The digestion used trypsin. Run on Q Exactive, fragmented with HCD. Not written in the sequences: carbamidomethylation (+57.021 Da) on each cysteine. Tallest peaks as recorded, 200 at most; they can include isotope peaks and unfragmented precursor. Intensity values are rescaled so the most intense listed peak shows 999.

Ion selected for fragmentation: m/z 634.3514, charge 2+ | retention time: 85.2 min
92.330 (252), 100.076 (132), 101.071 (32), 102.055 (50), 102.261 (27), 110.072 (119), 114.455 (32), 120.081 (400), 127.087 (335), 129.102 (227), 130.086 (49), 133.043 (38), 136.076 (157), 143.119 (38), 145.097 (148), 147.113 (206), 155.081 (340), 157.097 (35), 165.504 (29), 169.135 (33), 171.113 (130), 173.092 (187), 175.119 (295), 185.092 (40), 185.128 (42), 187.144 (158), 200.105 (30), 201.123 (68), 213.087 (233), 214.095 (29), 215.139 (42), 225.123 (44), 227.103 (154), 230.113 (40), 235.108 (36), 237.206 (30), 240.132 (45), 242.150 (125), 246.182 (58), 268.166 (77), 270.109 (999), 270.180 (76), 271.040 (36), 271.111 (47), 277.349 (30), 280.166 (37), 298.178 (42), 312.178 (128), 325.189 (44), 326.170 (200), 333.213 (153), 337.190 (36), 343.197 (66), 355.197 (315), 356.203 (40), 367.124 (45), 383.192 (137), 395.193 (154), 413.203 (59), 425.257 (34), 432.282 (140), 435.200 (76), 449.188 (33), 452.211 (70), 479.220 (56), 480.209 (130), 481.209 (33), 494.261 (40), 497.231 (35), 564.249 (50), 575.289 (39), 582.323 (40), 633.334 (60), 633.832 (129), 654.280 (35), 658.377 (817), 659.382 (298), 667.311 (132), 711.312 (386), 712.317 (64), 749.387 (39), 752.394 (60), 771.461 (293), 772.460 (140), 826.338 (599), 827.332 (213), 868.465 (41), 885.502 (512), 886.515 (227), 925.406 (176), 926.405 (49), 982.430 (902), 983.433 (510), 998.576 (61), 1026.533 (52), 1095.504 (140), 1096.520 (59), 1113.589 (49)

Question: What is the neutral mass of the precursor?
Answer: Take the m/z, subtract 1.00728, multiply what remains by 2, and you get 1266.688 Da.

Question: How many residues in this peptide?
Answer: Peptide length = 12 residues.

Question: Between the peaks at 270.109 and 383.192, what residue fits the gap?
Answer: Measured gap 113.083 versus residue mass 113.084: a match to leucine or isoleucine (L/I).

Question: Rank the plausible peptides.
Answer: GPDINLPEVSVK (99%)

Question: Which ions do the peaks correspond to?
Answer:
- immonium E, 102.055
- a2, 127.087
- y1-H2O, 129.102
- y1-NH3, 130.086
- y1, 147.113
- b2, 155.081
- y2, 246.182
- b3, 270.109
- b3 M+1, 271.111
- int NLP, 325.189
- int PDI, 326.170
- y3, 333.213
- a4, 355.197
- a4 M+1, 356.203
- b4, 383.192
- int PEVS, 413.203
- y4, 432.282
- b5-H2O, 479.220
- b5-NH3, 480.209
- b5-NH3 M+1, 481.209
- b5, 497.231
- y6, 658.377
- y6 M+1, 659.382
- y7, 771.461
- y7 M+1, 772.460
- y8, 885.502
Another precursor seems to contribute: ATIGVDFEMER, 2+, precursor 634.31. Ions: b2 173.092, y1 175.119, b4 343.197, y3 435.200, y5 711.312, y6 826.338, y7 925.406, y8 982.430